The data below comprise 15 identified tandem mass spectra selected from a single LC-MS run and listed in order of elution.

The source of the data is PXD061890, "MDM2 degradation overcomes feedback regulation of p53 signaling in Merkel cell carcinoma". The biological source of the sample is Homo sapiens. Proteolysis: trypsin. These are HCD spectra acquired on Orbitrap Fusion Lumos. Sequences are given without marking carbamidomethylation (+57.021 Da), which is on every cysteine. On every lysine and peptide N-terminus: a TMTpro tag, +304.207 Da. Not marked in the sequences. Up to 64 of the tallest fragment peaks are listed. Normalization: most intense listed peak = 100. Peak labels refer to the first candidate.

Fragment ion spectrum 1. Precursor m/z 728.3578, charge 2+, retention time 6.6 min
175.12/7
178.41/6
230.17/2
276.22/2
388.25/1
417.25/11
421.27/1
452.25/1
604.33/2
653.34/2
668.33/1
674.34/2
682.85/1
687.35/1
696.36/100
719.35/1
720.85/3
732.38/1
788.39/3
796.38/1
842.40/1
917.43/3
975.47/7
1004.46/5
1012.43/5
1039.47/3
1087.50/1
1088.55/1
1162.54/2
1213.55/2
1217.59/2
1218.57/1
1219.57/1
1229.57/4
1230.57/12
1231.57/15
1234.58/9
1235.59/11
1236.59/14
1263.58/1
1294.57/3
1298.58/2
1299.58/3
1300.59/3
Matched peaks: {"175.12": "y1 +R", "417.25": "y3 +LE", "788.39": "y6 +QQD", "917.43": "y7 +E", "1004.46": "y8 +S", "452.25": "b1 +M[Oxidation]", "668.33": "b3 +SE", "796.38": "b4 +Q", "1039.47": "b6 +QD", "604.33": "b3-CH4SO", "732.38": "b4-CH4SO", "975.47": "b6-CH4SO", "1088.55": "b7-CH4SO", "1217.59": "b8-CH4SO", "1263.58": "b8-H2O", "696.36": "prec-CH4SO^2", "719.35": "prec-H2O^2"}
Sequence: M[Oxidation]SEQQDLER
Confidence: 90%
Intensity explained: 58%; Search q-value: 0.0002; Source protein: Proteasome adapter and scaffold protein ECM29 (ECPAS, Q5VYK3)

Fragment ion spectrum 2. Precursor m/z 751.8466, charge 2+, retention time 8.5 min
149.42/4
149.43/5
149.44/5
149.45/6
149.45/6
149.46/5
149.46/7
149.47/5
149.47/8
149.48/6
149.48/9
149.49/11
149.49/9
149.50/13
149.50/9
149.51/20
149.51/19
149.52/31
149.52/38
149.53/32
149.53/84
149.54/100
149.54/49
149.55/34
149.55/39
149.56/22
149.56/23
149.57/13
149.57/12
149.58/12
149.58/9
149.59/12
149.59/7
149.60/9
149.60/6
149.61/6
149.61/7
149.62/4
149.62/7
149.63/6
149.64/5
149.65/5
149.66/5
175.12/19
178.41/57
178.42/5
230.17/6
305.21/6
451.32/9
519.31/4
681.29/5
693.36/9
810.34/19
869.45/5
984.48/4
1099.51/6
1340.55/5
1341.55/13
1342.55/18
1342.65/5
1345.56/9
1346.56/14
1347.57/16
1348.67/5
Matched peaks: {"175.12": "y1 +R", "681.29": "y5", "810.34": "y6 +E", "693.36": "b3 +CLD", "305.21": "cleaved tag"}
Sequence: CLDENNYDR
Confidence: 90%
Intensity explained: 6%; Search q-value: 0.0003; Source protein: Coiled-coil-helix-coiled-coil-helix domain-containing protein 7 (CHCHD7, Q9BUK0)

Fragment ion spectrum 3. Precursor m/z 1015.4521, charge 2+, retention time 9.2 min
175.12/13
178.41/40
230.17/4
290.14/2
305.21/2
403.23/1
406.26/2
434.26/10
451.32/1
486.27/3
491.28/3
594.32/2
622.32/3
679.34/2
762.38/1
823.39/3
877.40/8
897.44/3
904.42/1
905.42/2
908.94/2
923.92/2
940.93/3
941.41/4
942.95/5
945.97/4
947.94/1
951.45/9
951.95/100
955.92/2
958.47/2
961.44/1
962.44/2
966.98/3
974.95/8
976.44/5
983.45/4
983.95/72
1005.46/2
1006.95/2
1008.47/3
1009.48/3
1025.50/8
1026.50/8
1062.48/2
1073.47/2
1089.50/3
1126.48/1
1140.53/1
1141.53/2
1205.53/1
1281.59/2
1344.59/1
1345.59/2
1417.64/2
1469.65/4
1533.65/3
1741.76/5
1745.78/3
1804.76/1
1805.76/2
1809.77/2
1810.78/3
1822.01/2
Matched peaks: {"175.12": "y1 +R", "290.14": "y2 +D", "403.23": "y3 +I", "904.42": "y7", "961.44": "y8 +G", "1089.50": "y9 +Q", "434.26": "b1 +E", "491.28": "b2 +G", "622.32": "b3 +M", "679.34": "b4 +G", "1126.48": "b8", "486.27": "y4-CH4SO", "897.44": "y8-CH4SO", "1025.50": "y9-CH4SO", "1140.53": "y10-CH4SO", "1344.59": "y12-CH4SO", "762.38": "b5-CH4SO", "877.40": "b6-CH4SO", "1005.46": "b7-CH4SO", "1062.48": "b8-CH4SO", "1205.53": "b9-H2O", "406.26": "a1", "594.32": "a3", "983.45": "prec-CH4SO^2", "1006.95": "prec-NH3^2", "305.21": "cleaved tag", "1026.50": "y9-CH4SO M+1", "1141.53": "y10-CH4SO M+1", "1345.59": "y12-CH4SO M+1"}
Sequence: EGMGM[Oxidation]DQGPQEM[Oxidation]IDR
Confidence: 90%
Intensity explained: 23%; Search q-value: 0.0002; Source protein: MAP kinase-activating death domain protein (MADD, Q8WXG6)

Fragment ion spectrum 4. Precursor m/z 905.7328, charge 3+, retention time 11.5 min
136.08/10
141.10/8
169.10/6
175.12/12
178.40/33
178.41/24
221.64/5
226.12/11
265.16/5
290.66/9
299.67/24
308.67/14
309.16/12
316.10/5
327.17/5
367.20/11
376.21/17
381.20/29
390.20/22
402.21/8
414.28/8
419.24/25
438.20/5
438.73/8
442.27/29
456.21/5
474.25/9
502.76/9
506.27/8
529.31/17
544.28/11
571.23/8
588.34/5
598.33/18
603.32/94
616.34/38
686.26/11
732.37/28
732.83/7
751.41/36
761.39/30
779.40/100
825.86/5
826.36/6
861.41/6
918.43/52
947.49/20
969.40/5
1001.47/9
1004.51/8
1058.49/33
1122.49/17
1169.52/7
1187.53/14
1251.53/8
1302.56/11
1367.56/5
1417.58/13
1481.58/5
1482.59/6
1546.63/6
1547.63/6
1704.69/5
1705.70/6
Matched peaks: {"175.12": "y1 +R", "419.24": "y3 +PF", "506.27": "y4 +S", "603.32": "y5 +P", "732.37": "y6 +E", "861.41": "y7 +E", "918.43": "y8 +G", "1122.49": "y10 +GM[Oxidation]", "1251.53": "y11 +E", "1481.58": "y13 +DD", "442.27": "b1 +H", "221.64": "b1^2", "529.31": "b2 +S", "265.16": "b2^2", "616.34": "b3 +S", "308.67": "b3^2", "779.40": "b4 +Y", "390.20": "b4^2", "438.73": "b5^2 +P", "947.49": "b6 +A", "474.25": "b6^2", "1004.51": "b7 +G", "502.76": "b7^2", "732.83": "b11^2", "825.86": "b13^2 +EG", "402.21": "y3-NH3", "1001.47": "y9-CH4SO", "1058.49": "y10-CH4SO", "1187.53": "y11-CH4SO", "1302.56": "y12-CH4SO", "1417.58": "y13-CH4SO", "1546.63": "y14-CH4SO", "1704.69": "y16-CH4SO", "598.33": "b3-H2O", "299.67": "b3-H2O^2", "761.39": "b4-H2O", "381.20": "b4-H2O^2", "544.28": "b8-H2O^2", "414.28": "a1", "588.34": "a3", "751.41": "a4", "141.10": "internal-PA-CO", "169.10": "internal-PA", "226.12": "internal-PAG", "327.17": "internal-PAGT", "456.21": "internal-PAGTE", "571.23": "internal-PAGTED", "136.08": "Y immonium", "826.36": "b13^2 M+1", "1482.59": "y13 M+1", "1547.63": "y14-CH4SO M+1", "1705.70": "y16-CH4SO M+1"}
Sequence: HSSYPAGTEDDEGM[Oxidation]GEEPSPFR
Confidence: 99%
Intensity explained: 86%; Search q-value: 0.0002; Source protein: Bcl2-associated agonist of cell death (BAD, Q92934)

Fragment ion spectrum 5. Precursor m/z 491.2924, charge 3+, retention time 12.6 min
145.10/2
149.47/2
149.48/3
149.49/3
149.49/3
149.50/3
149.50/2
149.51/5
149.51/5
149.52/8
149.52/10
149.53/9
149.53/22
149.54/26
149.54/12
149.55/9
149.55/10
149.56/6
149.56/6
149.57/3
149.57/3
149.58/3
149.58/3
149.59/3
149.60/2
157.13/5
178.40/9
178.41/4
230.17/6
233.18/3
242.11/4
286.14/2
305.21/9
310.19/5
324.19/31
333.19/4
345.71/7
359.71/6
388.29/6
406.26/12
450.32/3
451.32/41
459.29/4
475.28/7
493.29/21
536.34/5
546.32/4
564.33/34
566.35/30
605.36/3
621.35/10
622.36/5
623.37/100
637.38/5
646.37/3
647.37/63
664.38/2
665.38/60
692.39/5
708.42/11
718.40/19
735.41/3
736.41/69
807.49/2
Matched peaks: {"451.32": "y1 +K", "566.35": "y2 +D", "623.37": "y3 +G", "807.49": "y5 +AL", "406.26": "b1 +T", "493.29": "b2 +S", "564.33": "b3 +A", "665.38": "b4 +T", "736.41": "b5 +A", "605.36": "y3-H2O", "475.28": "b2-H2O", "546.32": "b3-H2O", "647.37": "b4-H2O", "718.40": "b5-H2O", "536.34": "a3", "637.38": "a4", "708.42": "a5", "286.14": "internal-LGD", "305.21": "cleaved tag"}
Sequence: TSATALGDK
Confidence: 99%
Intensity explained: 63%; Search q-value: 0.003; Source protein: Elongin-A (ELOA, Q14241)

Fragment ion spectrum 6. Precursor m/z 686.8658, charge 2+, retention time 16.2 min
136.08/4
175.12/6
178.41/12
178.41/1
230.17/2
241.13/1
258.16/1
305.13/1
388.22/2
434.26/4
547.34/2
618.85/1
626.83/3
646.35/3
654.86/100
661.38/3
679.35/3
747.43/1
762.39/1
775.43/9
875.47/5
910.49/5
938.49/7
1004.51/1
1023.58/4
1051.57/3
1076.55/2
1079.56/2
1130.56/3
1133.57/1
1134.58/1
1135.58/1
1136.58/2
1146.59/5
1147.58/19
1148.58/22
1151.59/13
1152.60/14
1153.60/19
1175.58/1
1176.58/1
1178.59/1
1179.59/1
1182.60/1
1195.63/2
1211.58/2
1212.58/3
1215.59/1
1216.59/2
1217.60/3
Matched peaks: {"175.12": "y1 +R", "434.26": "b1 +E", "547.34": "b2 +L", "661.38": "b3 +N", "775.43": "b4 +N", "938.49": "b5 +Y", "1051.57": "b6 +I", "258.16": "y2-CH4SO", "305.13": "y2-NH3", "762.39": "y6-CH4SO", "875.47": "y7-CH4SO", "747.43": "a4", "910.49": "a5", "1023.58": "a6", "654.86": "prec-CH4SO^2", "136.08": "Y immonium"}
Sequence: ELNNYIM[Oxidation]R
Confidence: 90%
Intensity explained: 51%; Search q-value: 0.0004; Source protein: Nucleolar protein 58 (NOP58, Q9Y2X3)

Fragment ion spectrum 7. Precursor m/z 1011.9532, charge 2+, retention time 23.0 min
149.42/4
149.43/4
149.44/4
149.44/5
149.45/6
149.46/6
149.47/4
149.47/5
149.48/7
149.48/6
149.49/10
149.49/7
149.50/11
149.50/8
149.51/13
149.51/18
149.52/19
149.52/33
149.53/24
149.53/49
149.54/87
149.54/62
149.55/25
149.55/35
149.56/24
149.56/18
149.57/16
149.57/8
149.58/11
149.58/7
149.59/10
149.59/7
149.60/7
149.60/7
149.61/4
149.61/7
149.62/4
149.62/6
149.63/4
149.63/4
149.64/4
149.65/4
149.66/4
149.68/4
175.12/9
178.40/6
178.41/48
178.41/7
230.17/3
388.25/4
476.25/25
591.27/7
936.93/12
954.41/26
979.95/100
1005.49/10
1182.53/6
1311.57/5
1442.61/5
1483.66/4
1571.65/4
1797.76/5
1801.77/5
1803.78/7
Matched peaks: {"175.12": "y1 +R", "476.25": "y4 +ATE", "591.27": "y5 +D", "954.41": "y8 +YAE", "1182.53": "y10 +LD", "1311.57": "y11 +E", "1442.61": "y12 +M", "1571.65": "y13 +E", "1005.49": "b6-CH4SO", "1483.66": "b10-CH4SO", "979.95": "prec-CH4SO^2"}
Sequence: M[Oxidation]EMELDYAEDATER
Confidence: 90%
Intensity explained: 22%; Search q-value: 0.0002; Source protein: G patch domain-containing protein 8 (GPATCH8, Q9UKJ3)

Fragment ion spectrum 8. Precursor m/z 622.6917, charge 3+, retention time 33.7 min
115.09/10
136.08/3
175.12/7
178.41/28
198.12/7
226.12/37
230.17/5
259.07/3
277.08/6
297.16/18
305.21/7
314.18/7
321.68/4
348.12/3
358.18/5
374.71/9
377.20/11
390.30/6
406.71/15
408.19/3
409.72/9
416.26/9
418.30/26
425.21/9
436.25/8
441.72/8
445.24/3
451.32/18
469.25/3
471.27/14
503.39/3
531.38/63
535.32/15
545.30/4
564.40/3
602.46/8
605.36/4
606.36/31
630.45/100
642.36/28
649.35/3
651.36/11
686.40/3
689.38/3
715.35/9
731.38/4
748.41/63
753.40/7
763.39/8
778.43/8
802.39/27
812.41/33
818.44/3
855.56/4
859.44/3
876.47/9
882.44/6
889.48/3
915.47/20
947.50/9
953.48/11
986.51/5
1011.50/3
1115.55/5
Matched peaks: {"175.12": "y1 +R", "471.27": "y4 +PAQ", "715.35": "y6 +PM[Oxidation]", "358.18": "y6^2", "812.41": "y7 +P", "406.71": "y7^2", "1011.50": "y9 +AQ", "418.30": "b1 +L", "531.38": "b2 +L", "630.45": "b3 +V", "855.56": "b5 +PQ", "651.36": "y6-CH4SO", "748.41": "y7-CH4SO", "374.71": "y7-CH4SO^2", "876.47": "y8-CH4SO", "947.50": "y9-CH4SO", "390.30": "a1", "503.39": "a2", "602.46": "a3", "297.16": "internal-PQA", "425.21": "internal-PQAQ", "305.21": "cleaved tag"}
Sequence: LLVPQAQPPM[Oxidation]PAQR
Confidence: 99%
Intensity explained: 52%; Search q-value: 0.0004; Source protein: SWI/SNF-related matrix-associated actin-dependent regulator of chromatin subfamily D member 2 (SMARCD2, Q92925)

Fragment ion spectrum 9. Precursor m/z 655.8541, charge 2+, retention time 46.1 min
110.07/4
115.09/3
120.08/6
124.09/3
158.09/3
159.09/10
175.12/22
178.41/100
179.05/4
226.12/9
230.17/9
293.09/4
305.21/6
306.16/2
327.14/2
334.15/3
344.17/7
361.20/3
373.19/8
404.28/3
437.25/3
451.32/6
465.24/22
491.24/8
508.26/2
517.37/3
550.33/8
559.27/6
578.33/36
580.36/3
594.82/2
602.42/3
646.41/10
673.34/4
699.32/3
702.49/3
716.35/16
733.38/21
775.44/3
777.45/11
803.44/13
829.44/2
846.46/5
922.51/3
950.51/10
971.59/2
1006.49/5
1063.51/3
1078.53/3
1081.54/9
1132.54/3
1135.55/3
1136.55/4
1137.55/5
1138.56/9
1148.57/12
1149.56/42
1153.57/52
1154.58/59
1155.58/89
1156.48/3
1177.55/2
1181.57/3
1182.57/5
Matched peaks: {"175.12": "y1 +R", "361.20": "y2 +W", "508.26": "y3 +F", "733.38": "y5 +PQ", "846.46": "y6 +I", "465.24": "b1 +C", "578.33": "b2 +I", "803.44": "b4 +PQ", "950.51": "b5 +F", "158.09": "y1-NH3", "344.17": "y2-NH3", "491.24": "y3-NH3", "716.35": "y5-NH3", "829.44": "y6-NH3", "437.25": "a1", "550.33": "a2", "775.44": "a4", "922.51": "a5", "373.19": "internal-PQF", "559.27": "internal-PQFW", "120.08": "F immonium", "159.09": "W immonium", "305.21": "cleaved tag"}
Sequence: CIPQFWR
Confidence: 99%
Intensity explained: 30%; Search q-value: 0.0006; Source protein: Low-density lipoprotein receptor (LDLR, P01130)

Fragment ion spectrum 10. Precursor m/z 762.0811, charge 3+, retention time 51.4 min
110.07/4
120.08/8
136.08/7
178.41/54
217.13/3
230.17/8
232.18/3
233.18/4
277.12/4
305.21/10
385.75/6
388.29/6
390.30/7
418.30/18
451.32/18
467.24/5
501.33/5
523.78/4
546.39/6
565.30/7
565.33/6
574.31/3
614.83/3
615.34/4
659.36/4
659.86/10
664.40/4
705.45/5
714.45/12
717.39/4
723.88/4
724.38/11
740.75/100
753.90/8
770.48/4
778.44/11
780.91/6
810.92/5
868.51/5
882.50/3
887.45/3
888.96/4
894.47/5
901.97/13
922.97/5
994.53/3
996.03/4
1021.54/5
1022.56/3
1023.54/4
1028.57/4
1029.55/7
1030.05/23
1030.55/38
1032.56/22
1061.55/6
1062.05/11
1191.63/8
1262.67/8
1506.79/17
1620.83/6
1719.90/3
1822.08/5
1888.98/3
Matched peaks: {"451.32": "y1 +K", "770.48": "y3 +YR", "385.75": "y3^2", "1028.57": "y5 +EE", "1191.63": "y6 +Y", "1262.67": "y7 +A", "1506.79": "y9 +PF", "753.90": "y9^2", "1620.83": "y10 +N", "810.92": "y10^2", "1719.90": "y11 +V", "418.30": "b1 +L", "565.33": "b2 +M[Oxidation]", "664.40": "b3 +V", "778.44": "b4 +N", "1022.56": "b6 +PF", "882.50": "y4-NH3", "501.33": "b2-CH4SO", "714.45": "b4-CH4SO", "390.30": "a1", "740.75": "prec-CH4SO^3", "120.08": "F immonium", "136.08": "Y immonium", "305.21": "cleaved tag"}
Sequence: LM[Oxidation]VNPFAYEEYRK
Confidence: 99%
Intensity explained: 46%; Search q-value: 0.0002; Source protein: Nucleolar protein 10 (NOL10, Q9BSC4)

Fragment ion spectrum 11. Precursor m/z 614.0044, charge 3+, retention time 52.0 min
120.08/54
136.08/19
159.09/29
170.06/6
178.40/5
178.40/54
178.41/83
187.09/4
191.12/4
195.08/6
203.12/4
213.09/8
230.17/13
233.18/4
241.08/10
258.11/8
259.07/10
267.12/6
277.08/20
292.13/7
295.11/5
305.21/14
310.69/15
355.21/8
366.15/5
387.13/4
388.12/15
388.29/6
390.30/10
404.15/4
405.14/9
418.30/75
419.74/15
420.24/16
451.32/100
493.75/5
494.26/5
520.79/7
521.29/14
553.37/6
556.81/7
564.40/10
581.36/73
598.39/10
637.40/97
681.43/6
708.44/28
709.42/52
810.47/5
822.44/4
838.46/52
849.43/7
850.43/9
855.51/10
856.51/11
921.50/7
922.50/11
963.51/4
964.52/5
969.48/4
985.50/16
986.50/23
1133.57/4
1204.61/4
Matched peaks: {"451.32": "y1 +K", "637.40": "y2 +W", "708.44": "y3 +A", "855.51": "y4 +F", "418.30": "b1 +L", "581.36": "b2 +Y", "709.42": "b3 +Q", "838.46": "b4 +E", "985.50": "b5 +M[Oxidation]", "310.69": "y2-NH3^2", "921.50": "b5-CH4SO", "390.30": "a1", "553.37": "a2", "681.43": "a3", "810.47": "a4", "258.11": "internal-QE", "259.07": "internal-EM[Oxidation]-H2O", "267.12": "internal-M[Oxidation]F-CO", "277.08": "internal-EM[Oxidation]", "292.13": "internal-YQ", "295.11": "internal-M[Oxidation]F", "366.15": "internal-M[Oxidation]FA", "387.13": "internal-QEM[Oxidation]-H2O", "405.14": "internal-QEM[Oxidation]", "120.08": "F immonium", "136.08": "Y immonium", "159.09": "W immonium", "305.21": "cleaved tag", "856.51": "y4 M+1"}
Sequence: LYQEM[Oxidation]FAWK
Confidence: 99%
Intensity explained: 66%; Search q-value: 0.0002; Source protein: Cytoplasmic dynein 1 heavy chain 1 (DYNC1H1, Q14204)

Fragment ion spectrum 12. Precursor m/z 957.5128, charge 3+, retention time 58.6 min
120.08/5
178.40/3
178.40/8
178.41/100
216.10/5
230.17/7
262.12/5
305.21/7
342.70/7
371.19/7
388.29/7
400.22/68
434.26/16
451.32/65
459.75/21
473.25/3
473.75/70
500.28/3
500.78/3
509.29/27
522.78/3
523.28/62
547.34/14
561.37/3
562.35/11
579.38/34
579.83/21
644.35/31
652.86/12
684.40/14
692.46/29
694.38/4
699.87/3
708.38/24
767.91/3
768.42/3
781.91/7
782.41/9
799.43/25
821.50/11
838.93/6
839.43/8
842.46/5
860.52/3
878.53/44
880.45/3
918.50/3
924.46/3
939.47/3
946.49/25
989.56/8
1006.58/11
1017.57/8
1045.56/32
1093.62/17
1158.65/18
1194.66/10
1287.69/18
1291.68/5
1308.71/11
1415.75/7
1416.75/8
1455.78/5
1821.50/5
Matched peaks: {"451.32": "y1 +K", "579.38": "y2 +Q", "692.46": "y3 +L", "821.50": "y4 +E", "878.53": "y5 +G", "1006.58": "y6 +Q", "1093.62": "y7 +S", "1194.66": "y8 +T", "1308.71": "y9 +N", "1455.78": "y10 +F", "434.26": "b1 +E", "547.34": "b2 +I", "684.40": "b3 +H", "342.70": "b3^2", "799.43": "b4 +D", "400.22": "b4^2", "946.49": "b5 +F", "473.75": "b5^2", "1045.56": "b6 +V", "523.28": "b6^2", "1158.65": "b7 +L", "579.83": "b7^2", "1287.69": "b8 +E", "644.35": "b8^2", "1415.75": "b9 +Q", "708.38": "b9^2", "781.91": "b10^2 +F", "838.93": "b11^2 +N", "561.37": "y2-H2O", "562.35": "y2-NH3", "860.52": "y5-H2O", "989.56": "y6-NH3", "1291.68": "y9-NH3", "880.45": "b12-H2O^2", "924.46": "b13-NH3^2", "918.50": "a5", "1017.57": "a6", "216.10": "internal-NT", "262.12": "internal-FN", "371.19": "internal-LEQ", "120.08": "F immonium", "305.21": "cleaved tag", "782.41": "b10^2 M+1", "839.43": "b11^2 M+1", "1416.75": "b9 M+1"}
Sequence: EIHDFVLEQFNTSQGELQK
Confidence: 99%
Intensity explained: 78%; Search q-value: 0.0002; Source protein: Phosphatidylinositol 4-kinase alpha (PI4KA, P42356)

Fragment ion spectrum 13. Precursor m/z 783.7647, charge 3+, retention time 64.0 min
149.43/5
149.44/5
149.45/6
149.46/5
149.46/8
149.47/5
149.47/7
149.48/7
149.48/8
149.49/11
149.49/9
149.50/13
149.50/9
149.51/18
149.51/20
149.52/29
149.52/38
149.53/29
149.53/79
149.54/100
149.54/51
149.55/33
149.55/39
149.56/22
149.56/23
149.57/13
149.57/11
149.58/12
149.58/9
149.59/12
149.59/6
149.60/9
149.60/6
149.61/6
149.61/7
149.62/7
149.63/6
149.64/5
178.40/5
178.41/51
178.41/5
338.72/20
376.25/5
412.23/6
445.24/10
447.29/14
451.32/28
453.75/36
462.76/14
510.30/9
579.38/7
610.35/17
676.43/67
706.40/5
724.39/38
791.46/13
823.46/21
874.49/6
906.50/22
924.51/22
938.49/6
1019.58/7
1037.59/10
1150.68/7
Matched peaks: {"451.32": "y1 +K", "579.38": "y2 +Q", "676.43": "y3 +P", "338.72": "y3^2", "791.46": "y4 +D", "938.49": "y5 +M[Oxidation]", "376.25": "b1 +A", "447.29": "b2 +A", "610.35": "b3 +Y", "724.39": "b4 +N", "823.46": "b5 +V", "924.51": "b6 +T", "1037.59": "b7 +L", "1150.68": "b8 +L", "874.49": "y5-CH4SO", "906.50": "b6-H2O", "1019.58": "b7-H2O"}
Sequence: AAYNVTLLNFM[Oxidation]DPQK
Confidence: 99%
Intensity explained: 27%; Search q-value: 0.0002; Source protein: Alpha-ketoglutarate-dependent dioxygenase FTO (FTO, Q9C0B1)

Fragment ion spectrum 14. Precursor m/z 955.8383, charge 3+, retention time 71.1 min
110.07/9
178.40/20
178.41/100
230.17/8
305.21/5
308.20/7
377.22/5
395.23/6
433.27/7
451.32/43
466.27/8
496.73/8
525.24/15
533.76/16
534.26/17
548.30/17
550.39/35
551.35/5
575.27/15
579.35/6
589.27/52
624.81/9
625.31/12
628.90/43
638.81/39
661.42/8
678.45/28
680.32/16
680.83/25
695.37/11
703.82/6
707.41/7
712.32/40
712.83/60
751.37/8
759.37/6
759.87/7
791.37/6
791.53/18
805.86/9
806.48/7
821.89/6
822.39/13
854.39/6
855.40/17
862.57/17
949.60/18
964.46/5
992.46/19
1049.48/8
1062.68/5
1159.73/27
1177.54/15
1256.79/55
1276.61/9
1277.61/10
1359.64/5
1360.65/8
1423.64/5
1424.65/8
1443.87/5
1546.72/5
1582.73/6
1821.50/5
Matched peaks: {"451.32": "y1 +K", "550.39": "y2 +V", "678.45": "y3 +Q", "791.53": "y4 +L", "862.57": "y5 +A", "949.60": "y6 +S", "1062.68": "y7 +L", "1159.73": "y8 +P", "1256.79": "y9 +P", "628.90": "y9^2", "433.27": "b1 +Q", "548.30": "b2 +D", "695.37": "b3 +F", "855.40": "b4 +C", "992.46": "b5 +H", "496.73": "b5^2", "1049.48": "b6 +G", "525.24": "b6^2", "1177.54": "b7 +Q", "589.27": "b7^2", "1276.61": "b8 +V", "638.81": "b8^2", "1423.64": "b9 +M[Oxidation]", "712.32": "b9^2", "661.42": "y3-NH3", "1359.64": "b9-CH4SO", "703.82": "b9-NH3^2", "964.46": "a5", "308.20": "internal-PPL", "395.23": "internal-PPLS", "466.27": "internal-PPLSA", "579.35": "internal-PPLSAL", "110.07": "H immonium", "305.21": "cleaved tag", "712.83": "b9^2 M+1", "1277.61": "b8 M+1", "1360.65": "b9-CH4SO M+1", "1424.65": "b9 M+1"}
Sequence: QDFCHGQVM[Oxidation]WPPLSALQVK
Confidence: 99%
Intensity explained: 67%; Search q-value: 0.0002; Source protein: Alpha-1,6-mannosylglycoprotein 6-beta-N-acetylglucosaminyltransferase A (MGAT5, Q09328)

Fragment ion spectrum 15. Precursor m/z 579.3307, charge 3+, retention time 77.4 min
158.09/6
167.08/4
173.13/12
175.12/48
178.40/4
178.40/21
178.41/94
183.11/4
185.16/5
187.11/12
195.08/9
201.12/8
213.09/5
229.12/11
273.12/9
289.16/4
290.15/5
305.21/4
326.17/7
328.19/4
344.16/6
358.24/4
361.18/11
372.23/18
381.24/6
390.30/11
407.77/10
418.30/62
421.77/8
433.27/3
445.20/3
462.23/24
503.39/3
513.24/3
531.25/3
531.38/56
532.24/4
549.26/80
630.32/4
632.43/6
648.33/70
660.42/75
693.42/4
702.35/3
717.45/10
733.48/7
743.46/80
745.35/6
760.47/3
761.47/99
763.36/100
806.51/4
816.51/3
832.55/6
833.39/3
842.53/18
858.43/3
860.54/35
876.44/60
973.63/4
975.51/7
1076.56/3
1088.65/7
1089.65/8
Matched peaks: {"175.12": "y1 +R", "290.15": "y2 +D", "361.18": "y3 +A", "462.23": "y4 +T", "549.26": "y5 +S", "648.33": "y6 +V", "763.36": "y7 +D", "876.44": "y8 +I", "975.51": "y9 +V", "1076.56": "y10 +T", "418.30": "b1 +L", "531.38": "b2 +L", "660.42": "b3 +E", "761.47": "b4 +T", "860.54": "b5 +V", "973.63": "b6 +I", "1088.65": "b7 +D", "158.09": "y1-NH3", "273.12": "y2-NH3", "344.16": "y3-NH3", "445.20": "y4-NH3", "531.25": "y5-H2O", "532.24": "y5-NH3", "630.32": "y6-H2O", "745.35": "y7-H2O", "858.43": "y8-H2O", "743.46": "b4-H2O", "842.53": "b5-H2O", "390.30": "a1", "503.39": "a2", "632.43": "a3", "733.48": "a4", "832.55": "a5", "173.13": "internal-TV-CO", "183.11": "internal-TV-H2O", "187.11": "internal-VS", "201.12": "internal-TV", "229.12": "internal-ID", "328.19": "internal-VID", "305.21": "cleaved tag", "1089.65": "b7 M+1"}
Sequence: LLETVIDVSTADR
Confidence: 99%
Intensity explained: 81%; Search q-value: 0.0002; Source protein: Gem-associated protein 4 (GEMIN4, P57678)